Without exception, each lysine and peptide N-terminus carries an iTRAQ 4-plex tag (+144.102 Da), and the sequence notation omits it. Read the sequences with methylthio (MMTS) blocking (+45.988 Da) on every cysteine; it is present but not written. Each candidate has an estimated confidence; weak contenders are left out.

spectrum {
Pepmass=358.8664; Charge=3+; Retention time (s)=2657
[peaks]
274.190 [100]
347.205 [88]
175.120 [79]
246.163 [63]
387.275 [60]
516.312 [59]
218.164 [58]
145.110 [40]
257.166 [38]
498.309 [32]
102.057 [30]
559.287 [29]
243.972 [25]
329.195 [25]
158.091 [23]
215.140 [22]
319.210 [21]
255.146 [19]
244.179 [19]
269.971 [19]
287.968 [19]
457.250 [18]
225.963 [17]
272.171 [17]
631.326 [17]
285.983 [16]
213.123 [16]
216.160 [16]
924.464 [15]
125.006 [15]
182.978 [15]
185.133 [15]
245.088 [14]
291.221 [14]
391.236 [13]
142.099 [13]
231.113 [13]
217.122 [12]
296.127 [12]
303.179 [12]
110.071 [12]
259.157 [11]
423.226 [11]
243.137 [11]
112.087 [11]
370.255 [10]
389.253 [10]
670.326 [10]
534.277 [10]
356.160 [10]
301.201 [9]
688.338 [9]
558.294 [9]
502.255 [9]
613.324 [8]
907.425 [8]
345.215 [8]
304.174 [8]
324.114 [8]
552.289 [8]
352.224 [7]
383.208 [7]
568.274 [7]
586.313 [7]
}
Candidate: TTPDELVR
Confidence in the match: 0.99
Elemental formula: C43[13C]3H79N12[15N]O16; Calculated monoisotopic mass: 1073.5839 Da; Precursor error: -6.0 ppm; Share of listed intensity explained: 53%; Taxon: Acidithiobacillus ferrooxidans
Peak assignments:
- Imm-R-NH3, 112.09
- cleaved tag, 145.11
- y1-NH3+, 158.09
- y1+, 175.12
- internal-EL-CO, 215.14
- a1+, 218.16
- internal-EL, 243.14
- y2-NH3+, 257.17
- y2+, 274.19
- a2+, 319.21
- b2-H2O+, 329.20
- b2+, 347.21
- y3+, 387.28
- y4-H2O+, 498.31
- y4+, 516.31
- b4+, 559.29
- y5-H2O+, 613.32
- b5-H2O+, 670.33
- b5+, 688.34

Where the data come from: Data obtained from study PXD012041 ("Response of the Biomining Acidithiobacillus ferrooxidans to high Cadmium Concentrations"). The sample originates from Acidithiobacillus ferrooxidans ATCC 53993. Experimental condition: strain: ATCC 53993; material: cells; itraq mix: control (114), adapted to 100 mM CdSO4 (115), 60 min shock in 75 mM CdSO4 (116). Protein digestion was performed with trypsin. Instrument of acquisition: TripleTOF 5600.